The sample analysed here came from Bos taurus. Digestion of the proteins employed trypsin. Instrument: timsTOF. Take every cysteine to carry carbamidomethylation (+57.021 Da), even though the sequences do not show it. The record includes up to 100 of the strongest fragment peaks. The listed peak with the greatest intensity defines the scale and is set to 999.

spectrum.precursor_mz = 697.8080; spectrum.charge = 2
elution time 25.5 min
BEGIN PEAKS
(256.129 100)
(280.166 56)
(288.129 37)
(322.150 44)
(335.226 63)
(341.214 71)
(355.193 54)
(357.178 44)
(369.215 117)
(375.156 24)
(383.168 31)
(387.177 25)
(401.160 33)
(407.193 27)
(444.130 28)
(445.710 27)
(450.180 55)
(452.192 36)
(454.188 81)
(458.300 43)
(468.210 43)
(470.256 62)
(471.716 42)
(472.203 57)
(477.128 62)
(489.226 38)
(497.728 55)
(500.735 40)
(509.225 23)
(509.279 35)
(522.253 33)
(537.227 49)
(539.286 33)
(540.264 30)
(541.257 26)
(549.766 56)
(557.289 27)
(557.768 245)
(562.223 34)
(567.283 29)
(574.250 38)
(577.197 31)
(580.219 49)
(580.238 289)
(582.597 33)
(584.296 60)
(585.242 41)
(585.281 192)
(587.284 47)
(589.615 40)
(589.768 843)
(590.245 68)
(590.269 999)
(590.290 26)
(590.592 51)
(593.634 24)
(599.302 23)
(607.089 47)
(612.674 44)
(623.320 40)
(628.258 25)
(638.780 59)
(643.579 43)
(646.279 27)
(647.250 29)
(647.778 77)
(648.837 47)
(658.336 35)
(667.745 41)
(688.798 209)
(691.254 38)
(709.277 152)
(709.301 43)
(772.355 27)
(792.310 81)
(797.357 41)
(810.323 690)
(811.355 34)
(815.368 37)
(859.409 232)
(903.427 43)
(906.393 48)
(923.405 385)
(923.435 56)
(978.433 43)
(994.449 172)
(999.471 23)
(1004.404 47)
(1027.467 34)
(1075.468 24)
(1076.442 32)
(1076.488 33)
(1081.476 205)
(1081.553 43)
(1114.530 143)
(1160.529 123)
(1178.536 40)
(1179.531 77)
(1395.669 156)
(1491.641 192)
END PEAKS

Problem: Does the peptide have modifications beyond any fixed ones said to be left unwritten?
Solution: Yes, it is modified: oxidation on M11.

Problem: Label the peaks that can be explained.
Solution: 322.150 y2 +M[+15.9949]R, 580.238 y4 +EE, 709.277 y5 +E, 810.323 y6 +T, 923.405 y7 +L, 994.449 y8 +A, 497.728 y8²⁺, 1081.476 y9 +S, 1178.536 y10 +P, 589.768 y10²⁺, 401.160 b4, 472.203 b5 +A, 585.281 b6 +L, 815.368 b8 +TE, 562.223 y4-H2O, 691.254 y5-H2O, 792.310 y6-H2O, 859.409 y7-CH4SO, 906.393 y7-NH3, 1114.530 y10-CH4SO, 1160.529 y10-H2O, 557.768 y10-CH4SO²⁺, 638.780 y11-NH3²⁺, 454.188 b5-H2O, 567.283 b6-H2O, 797.357 b8-H2O, 557.289 a6, 688.798 precursor-H2O²⁺, 256.129 internal PSA, 470.256 internal PSALT, 599.302 internal PSALTE, 590.269 y10²⁺ M+1

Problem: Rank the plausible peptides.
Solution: TDPSALTEEEM[+15.9949]R
Assignment confidence: 99%

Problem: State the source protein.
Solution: Monofunctional C1-tetrahydrofolate synthase, mitochondrial (MTHFD1L, Q0VCR7), residues 545 to 556.